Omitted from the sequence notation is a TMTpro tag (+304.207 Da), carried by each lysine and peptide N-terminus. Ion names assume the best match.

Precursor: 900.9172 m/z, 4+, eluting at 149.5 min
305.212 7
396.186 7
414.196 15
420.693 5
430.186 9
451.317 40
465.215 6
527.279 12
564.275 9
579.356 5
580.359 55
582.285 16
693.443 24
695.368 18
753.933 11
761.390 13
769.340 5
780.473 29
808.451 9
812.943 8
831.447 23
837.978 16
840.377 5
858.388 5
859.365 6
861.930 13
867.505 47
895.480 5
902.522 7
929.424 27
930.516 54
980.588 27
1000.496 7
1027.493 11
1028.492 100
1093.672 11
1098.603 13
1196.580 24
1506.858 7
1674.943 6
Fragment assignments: nothing assigned
Rank 1: none found
Precursor neutral mass: 3599.640 Da

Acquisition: Conditions of this sample: fraction: 5. The proteins were cleaved with trypsin. Fragmentation = HCD.